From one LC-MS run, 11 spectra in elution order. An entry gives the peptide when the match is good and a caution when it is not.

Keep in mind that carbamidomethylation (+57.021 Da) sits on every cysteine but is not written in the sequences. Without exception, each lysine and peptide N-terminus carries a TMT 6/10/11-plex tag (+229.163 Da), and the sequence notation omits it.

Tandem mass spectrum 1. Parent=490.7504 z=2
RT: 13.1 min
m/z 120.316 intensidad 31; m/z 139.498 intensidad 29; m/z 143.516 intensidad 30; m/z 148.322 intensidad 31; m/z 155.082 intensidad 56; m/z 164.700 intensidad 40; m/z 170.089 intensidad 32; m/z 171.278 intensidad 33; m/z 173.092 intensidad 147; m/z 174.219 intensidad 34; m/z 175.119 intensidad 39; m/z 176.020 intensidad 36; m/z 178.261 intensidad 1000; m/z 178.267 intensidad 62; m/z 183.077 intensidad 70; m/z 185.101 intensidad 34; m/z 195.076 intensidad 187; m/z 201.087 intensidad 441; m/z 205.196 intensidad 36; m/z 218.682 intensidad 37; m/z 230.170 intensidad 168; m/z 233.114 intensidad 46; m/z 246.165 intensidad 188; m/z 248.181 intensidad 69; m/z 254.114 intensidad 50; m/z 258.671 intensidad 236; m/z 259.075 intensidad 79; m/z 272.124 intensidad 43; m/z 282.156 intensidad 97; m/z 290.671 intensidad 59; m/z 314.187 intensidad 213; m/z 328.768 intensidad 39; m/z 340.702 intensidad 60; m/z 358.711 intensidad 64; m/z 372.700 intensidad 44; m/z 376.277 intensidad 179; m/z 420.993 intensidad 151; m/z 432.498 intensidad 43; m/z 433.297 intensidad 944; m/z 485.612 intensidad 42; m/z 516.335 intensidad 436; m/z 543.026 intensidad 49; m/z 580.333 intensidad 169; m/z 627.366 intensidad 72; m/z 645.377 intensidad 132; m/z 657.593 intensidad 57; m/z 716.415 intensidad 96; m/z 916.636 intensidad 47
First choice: unidentified

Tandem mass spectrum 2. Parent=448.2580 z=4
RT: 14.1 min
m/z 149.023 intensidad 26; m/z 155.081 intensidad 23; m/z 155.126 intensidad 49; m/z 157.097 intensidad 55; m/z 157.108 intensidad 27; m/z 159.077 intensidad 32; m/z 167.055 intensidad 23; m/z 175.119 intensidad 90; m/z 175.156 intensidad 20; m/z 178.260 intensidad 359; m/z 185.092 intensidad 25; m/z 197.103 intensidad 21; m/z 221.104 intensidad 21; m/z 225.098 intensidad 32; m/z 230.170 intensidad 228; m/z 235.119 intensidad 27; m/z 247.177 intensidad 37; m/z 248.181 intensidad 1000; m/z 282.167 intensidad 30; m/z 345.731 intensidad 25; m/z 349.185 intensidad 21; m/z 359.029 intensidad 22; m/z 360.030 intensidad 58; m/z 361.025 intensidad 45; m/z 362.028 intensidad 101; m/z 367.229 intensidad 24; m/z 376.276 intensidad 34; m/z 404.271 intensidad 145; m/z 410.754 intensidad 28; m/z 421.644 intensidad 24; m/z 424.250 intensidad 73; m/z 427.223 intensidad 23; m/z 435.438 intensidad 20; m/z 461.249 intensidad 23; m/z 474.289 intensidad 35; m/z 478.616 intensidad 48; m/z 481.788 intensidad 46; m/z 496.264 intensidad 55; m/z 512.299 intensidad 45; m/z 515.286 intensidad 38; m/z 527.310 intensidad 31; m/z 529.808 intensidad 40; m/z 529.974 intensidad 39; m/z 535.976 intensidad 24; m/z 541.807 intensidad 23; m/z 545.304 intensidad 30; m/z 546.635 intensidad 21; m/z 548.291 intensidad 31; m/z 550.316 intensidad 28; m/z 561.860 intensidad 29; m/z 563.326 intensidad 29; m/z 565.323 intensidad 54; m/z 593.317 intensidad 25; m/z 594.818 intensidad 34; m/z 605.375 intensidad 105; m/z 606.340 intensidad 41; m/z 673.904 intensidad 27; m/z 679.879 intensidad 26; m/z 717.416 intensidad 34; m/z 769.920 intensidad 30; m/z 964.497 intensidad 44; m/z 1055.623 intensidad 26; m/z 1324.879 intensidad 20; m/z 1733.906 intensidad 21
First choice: no peptide assigned

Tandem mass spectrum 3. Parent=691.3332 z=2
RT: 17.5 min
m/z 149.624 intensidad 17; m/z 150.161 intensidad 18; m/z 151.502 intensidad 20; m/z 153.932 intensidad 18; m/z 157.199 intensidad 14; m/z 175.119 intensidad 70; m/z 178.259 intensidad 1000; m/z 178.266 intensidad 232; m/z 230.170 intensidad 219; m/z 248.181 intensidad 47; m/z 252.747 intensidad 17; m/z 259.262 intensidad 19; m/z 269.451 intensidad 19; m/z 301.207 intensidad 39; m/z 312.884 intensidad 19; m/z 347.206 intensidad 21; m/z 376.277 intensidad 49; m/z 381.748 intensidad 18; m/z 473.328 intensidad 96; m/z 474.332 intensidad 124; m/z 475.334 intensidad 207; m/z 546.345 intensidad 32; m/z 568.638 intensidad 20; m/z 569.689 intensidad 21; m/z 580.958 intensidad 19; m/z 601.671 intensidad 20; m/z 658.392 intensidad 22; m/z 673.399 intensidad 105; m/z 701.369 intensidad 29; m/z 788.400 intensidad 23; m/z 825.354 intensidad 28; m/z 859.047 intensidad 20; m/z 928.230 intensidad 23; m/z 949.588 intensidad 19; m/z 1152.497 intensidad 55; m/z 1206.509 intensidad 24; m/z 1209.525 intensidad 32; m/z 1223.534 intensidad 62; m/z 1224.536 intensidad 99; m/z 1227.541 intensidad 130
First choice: PTESGSCSTAR (confidence 0.85)
Peak assignments: y1 = 175.119, whole tag = 230.170, y3 = 347.206, b5 = 701.369, b6 = 788.400, y8 = 825.354

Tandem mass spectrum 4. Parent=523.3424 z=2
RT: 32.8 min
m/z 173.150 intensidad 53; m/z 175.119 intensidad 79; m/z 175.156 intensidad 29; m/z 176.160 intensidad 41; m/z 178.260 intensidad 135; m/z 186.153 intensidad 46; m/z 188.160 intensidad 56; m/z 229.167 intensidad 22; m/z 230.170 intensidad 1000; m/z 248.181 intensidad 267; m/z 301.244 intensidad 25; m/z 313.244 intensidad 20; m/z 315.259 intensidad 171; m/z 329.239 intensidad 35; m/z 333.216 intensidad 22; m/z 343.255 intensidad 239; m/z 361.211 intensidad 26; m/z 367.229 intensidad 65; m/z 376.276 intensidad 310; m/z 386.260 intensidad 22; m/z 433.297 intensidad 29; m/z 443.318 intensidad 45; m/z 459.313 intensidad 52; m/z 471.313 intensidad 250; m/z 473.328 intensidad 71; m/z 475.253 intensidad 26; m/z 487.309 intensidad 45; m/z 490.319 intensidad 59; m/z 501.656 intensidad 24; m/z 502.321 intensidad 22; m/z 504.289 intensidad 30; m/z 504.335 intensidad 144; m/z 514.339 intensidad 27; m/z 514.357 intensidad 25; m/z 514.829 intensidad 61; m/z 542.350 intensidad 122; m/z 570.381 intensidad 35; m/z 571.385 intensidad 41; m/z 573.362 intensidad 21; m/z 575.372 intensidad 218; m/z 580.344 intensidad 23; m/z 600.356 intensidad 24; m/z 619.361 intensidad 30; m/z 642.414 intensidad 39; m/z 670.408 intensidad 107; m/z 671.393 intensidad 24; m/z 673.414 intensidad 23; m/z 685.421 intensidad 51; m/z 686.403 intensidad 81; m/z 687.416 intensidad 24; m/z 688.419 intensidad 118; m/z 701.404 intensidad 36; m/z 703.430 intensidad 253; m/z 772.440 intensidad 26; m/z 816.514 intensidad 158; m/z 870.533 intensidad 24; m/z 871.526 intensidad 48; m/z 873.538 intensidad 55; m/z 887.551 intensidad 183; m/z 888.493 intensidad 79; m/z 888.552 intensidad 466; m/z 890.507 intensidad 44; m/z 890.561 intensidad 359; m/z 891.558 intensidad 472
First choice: none found

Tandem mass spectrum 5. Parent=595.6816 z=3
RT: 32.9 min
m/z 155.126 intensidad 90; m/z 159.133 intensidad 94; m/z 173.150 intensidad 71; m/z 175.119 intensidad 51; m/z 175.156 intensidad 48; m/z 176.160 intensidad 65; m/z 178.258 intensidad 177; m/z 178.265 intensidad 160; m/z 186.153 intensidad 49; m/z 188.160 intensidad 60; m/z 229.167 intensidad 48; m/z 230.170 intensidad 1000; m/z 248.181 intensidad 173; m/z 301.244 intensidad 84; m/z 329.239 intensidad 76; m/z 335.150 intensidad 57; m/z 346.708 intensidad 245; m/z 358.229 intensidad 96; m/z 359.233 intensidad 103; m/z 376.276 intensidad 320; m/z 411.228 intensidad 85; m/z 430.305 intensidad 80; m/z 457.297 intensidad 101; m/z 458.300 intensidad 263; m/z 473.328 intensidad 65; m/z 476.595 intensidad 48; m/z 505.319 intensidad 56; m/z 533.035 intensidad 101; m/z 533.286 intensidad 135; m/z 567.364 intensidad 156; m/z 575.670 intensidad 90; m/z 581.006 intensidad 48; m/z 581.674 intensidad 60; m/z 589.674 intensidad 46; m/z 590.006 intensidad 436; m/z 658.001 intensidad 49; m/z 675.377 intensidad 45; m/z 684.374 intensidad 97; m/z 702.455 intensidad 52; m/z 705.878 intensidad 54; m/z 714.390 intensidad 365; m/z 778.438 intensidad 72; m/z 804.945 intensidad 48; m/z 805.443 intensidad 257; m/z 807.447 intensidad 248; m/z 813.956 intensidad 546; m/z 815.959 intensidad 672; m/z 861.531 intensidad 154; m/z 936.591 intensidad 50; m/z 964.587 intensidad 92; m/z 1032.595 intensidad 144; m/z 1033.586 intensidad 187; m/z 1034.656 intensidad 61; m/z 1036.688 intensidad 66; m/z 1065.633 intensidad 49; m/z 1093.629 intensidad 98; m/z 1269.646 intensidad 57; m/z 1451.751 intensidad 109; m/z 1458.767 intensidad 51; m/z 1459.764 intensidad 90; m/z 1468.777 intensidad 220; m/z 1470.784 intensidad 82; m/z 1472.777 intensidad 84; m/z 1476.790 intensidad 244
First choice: TKFEECRK (confidence 0.90)
Peak assignments: whole tag = 230.170, y3^2 = 346.708, y1 = 376.276, y4^2 = 411.228, p-18^3 = 589.674, p-17^3 = 590.006, y3-17 = 675.377, a4 = 936.591, b4 = 964.587, a5 = 1065.633, b5 = 1093.629

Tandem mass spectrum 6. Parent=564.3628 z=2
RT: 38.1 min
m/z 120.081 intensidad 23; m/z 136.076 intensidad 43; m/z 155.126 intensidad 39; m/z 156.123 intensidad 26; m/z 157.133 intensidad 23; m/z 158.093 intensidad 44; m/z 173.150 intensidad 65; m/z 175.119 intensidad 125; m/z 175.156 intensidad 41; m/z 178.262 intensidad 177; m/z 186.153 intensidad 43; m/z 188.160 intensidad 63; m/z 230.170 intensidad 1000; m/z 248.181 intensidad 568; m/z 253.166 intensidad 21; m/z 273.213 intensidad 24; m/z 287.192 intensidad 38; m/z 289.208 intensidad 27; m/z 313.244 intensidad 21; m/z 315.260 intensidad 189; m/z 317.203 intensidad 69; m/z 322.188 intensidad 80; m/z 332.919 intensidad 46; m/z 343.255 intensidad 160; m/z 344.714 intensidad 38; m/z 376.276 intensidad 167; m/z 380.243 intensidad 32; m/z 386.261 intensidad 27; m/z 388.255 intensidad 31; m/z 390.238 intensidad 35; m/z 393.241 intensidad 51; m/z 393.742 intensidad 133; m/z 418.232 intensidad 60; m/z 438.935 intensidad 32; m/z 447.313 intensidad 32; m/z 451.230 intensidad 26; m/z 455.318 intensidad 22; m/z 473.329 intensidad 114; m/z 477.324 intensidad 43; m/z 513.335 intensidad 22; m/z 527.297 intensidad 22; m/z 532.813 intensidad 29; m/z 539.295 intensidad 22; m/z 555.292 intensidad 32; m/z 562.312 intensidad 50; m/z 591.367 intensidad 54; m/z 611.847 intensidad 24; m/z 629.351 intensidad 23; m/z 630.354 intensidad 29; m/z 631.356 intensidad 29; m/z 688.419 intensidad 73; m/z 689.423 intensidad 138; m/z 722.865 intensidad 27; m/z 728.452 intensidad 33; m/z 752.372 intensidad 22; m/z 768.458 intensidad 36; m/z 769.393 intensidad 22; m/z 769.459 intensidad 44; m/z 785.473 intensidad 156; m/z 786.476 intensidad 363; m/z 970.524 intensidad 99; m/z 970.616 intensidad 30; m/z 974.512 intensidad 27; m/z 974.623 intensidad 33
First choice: LPGSAPK (confidence 0.40)
Peak assignments: whole tag = 230.170, a1 = 315.260, b1 = 343.255, y5^2 = 344.714, y1 = 376.276, y6^2 = 393.241, y2-18 = 455.318, y2 = 473.329, y5 = 688.419, y6 = 785.473

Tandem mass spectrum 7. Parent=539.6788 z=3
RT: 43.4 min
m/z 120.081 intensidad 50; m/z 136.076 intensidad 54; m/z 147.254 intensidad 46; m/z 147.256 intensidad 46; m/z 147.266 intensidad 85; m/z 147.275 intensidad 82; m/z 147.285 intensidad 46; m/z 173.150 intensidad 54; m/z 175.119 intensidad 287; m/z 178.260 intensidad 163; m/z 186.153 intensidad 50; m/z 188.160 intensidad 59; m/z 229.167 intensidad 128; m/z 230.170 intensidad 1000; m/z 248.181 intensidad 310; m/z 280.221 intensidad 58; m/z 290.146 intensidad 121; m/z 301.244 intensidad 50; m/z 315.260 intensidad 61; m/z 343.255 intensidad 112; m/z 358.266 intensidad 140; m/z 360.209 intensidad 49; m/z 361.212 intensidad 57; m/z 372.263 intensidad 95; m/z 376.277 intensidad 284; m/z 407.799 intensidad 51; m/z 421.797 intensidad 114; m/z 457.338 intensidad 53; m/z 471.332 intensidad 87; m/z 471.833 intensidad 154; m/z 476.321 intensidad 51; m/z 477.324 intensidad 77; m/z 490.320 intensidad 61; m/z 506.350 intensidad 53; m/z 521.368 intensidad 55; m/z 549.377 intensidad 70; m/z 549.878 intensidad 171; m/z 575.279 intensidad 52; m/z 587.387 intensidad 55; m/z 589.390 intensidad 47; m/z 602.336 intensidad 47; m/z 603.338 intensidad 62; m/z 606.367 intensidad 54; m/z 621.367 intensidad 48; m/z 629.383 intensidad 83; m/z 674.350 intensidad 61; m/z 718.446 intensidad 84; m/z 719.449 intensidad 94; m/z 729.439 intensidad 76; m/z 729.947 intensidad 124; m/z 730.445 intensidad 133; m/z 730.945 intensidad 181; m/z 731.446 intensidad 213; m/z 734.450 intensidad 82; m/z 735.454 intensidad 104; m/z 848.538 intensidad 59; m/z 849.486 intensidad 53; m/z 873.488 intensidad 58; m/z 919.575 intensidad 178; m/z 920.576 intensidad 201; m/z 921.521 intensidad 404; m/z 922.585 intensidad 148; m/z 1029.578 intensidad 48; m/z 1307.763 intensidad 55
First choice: VDETPLKK (confidence 0.25)
Peak assignments: whole tag = 230.170, a1 = 301.244, y1-18 = 358.266, y1 = 376.277, y6^2 = 587.387, b7^2 = 621.367, b4 = 674.350

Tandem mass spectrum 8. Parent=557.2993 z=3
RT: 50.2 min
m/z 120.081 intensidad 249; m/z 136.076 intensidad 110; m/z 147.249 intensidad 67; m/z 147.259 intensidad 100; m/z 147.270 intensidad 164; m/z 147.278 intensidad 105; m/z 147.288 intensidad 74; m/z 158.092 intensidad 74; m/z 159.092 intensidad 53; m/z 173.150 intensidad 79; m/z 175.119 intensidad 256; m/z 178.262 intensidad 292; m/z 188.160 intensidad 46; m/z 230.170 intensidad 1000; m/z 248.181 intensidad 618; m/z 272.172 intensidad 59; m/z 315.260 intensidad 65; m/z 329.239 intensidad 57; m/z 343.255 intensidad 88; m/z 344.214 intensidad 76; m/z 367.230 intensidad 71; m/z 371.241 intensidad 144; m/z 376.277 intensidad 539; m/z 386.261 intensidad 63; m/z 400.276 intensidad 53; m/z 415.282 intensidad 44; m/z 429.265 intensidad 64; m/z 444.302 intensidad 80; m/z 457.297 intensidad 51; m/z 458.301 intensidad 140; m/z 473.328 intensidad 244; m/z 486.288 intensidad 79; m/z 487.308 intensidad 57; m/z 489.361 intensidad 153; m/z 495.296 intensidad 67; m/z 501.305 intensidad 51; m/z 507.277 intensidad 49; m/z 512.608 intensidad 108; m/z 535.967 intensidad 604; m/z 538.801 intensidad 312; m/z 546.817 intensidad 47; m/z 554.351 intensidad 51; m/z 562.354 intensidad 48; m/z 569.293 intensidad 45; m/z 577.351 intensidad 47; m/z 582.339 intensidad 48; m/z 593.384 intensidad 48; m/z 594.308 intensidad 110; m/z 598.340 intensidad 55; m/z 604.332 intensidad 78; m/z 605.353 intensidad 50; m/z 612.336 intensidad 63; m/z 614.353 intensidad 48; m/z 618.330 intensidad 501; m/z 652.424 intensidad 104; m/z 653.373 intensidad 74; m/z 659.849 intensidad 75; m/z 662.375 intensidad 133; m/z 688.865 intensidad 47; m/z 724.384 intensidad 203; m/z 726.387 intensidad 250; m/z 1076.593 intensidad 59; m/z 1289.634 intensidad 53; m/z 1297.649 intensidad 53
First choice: LKECMDM(ox)LR (confidence 0.85) or LKECM(ox)DMLR (confidence 0.05)
Positional isomers that this scan does not fully resolve.
Peak assignments under the best match: y1-17 = 158.092, y1 = 175.119, whole tag = 230.170, a1 = 315.260, b1 = 343.255, y3-64 = 371.241, b3^2 = 415.282, b4-18^2 = 486.288, b4^2 = 495.296, p-64^3 = 535.967, b6^2 = 618.330

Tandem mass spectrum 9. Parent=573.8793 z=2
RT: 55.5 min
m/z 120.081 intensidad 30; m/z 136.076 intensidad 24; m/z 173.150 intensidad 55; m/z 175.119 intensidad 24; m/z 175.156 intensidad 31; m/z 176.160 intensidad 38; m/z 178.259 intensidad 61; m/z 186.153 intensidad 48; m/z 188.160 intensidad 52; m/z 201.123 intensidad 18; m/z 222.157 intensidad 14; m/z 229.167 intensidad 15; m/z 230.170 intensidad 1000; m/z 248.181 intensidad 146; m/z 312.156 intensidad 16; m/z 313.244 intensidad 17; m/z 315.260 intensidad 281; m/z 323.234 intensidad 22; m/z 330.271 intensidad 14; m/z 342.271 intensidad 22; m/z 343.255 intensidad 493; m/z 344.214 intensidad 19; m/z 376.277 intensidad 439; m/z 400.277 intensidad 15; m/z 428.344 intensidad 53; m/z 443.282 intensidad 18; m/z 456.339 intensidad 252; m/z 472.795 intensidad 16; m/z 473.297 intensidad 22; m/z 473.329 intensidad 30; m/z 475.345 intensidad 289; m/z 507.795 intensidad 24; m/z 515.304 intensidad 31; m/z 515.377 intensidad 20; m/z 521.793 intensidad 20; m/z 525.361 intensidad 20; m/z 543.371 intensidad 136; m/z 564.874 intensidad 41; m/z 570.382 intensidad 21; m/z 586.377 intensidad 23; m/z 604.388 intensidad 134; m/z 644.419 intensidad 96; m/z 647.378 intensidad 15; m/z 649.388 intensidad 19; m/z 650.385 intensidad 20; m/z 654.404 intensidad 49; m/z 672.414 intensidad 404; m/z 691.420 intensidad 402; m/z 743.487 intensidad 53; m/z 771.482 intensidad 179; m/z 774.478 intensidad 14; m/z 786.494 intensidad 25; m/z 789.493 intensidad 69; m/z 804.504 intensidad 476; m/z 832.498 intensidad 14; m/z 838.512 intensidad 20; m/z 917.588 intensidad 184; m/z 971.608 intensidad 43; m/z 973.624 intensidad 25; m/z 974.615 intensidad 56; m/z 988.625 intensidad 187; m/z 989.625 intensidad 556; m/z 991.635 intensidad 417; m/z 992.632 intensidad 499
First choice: unassigned

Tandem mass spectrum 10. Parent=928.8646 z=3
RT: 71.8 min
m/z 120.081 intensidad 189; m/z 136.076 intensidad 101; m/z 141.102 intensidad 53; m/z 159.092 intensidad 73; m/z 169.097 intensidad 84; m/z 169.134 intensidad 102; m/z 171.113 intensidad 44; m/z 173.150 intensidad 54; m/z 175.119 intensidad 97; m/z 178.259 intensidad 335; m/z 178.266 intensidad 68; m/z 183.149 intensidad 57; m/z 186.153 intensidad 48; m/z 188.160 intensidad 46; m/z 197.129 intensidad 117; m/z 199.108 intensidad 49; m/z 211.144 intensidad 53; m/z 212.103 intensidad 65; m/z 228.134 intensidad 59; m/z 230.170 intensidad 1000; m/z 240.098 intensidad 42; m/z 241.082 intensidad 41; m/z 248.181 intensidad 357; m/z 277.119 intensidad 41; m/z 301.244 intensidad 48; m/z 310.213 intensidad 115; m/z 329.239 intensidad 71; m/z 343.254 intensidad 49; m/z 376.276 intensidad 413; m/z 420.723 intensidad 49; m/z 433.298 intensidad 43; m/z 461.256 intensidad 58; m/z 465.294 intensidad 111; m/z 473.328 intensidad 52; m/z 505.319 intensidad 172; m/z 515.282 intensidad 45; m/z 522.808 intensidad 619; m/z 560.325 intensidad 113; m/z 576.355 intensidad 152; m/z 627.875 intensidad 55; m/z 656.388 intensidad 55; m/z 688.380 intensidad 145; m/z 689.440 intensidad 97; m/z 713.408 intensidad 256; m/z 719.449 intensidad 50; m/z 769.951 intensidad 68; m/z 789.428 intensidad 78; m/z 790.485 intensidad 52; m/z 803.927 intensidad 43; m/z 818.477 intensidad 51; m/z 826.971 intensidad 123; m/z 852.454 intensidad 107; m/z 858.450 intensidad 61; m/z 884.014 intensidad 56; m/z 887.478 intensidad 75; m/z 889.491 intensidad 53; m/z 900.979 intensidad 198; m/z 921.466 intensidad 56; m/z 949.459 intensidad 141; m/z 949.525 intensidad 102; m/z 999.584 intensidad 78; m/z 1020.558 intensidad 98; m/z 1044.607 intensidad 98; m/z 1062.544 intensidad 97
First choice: no confident match
Seems to contain ions of: LNKDDPIGNINLAMEIAEK, charge 3, m/z 929.20; its peaks: y1 = 376.276, y2 = 505.319, y3 = 576.355, y4 = 689.440, y5 = 818.477, y6 = 949.525, y7 = 1020.558, b5 = 1044.607

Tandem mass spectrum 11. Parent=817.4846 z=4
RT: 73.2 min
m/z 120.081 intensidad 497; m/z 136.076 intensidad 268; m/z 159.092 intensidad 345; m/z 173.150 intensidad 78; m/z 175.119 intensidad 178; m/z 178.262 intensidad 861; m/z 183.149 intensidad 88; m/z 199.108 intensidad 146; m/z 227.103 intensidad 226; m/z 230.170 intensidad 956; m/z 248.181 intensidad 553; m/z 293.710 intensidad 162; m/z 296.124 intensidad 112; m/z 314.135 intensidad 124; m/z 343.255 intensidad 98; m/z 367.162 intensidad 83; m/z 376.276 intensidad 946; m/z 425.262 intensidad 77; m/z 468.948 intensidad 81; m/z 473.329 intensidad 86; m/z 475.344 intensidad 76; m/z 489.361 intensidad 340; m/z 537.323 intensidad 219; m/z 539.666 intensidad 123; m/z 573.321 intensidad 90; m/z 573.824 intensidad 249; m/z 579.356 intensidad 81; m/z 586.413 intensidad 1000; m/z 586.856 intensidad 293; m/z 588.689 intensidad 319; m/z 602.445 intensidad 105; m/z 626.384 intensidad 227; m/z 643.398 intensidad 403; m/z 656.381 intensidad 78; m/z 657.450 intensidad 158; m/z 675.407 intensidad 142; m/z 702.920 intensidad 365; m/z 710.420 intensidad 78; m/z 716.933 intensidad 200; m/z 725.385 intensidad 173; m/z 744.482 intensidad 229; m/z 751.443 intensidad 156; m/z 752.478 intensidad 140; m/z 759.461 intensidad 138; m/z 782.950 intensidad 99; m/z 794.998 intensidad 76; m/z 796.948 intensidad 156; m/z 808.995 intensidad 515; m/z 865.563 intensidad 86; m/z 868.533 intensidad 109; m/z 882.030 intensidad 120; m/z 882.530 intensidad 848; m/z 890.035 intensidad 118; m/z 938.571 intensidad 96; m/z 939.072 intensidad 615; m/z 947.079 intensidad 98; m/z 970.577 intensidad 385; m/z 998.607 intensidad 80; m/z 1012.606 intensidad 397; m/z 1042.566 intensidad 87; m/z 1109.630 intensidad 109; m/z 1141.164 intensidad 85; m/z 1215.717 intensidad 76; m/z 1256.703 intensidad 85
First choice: unknown

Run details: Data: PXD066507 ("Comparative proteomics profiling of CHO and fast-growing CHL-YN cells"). Sample species: Cricetulus griseus. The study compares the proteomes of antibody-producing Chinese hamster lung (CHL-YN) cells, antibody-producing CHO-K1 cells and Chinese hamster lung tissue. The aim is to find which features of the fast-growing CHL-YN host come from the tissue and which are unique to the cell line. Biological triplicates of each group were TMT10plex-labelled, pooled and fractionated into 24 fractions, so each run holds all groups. Conditions of this sample: tmt channels: CHO-K1-IgG cells, CHL-YN-IgG cells, lung tissue (triplicates); fraction: 12. Digested with trypsin. Spectra from Orbitrap Fusion Lumos, fragmentation method HCD.